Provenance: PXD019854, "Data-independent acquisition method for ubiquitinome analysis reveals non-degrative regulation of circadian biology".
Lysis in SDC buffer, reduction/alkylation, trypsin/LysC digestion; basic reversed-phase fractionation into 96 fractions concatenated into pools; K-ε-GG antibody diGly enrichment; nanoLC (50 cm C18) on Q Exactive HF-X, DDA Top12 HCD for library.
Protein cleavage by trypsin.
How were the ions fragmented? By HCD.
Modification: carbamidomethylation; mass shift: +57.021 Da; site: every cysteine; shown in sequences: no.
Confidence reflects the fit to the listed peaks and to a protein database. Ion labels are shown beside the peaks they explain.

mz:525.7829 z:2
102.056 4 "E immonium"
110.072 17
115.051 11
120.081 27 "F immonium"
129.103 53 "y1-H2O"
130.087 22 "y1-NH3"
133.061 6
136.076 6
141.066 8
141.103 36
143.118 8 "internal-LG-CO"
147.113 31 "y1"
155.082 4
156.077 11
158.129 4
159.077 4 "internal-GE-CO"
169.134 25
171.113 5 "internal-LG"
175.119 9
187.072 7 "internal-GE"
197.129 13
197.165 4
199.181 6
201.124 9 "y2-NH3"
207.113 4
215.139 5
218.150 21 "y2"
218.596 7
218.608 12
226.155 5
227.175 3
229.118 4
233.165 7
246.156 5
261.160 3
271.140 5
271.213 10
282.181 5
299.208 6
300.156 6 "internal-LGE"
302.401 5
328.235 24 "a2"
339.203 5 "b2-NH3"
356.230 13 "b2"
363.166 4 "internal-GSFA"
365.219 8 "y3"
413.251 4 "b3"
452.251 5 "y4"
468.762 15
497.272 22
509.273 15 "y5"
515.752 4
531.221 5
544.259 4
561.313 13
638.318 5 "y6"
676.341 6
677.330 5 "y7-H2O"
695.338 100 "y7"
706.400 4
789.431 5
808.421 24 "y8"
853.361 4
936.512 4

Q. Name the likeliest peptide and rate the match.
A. K[GG]LGEGSFAK
Probability: 99%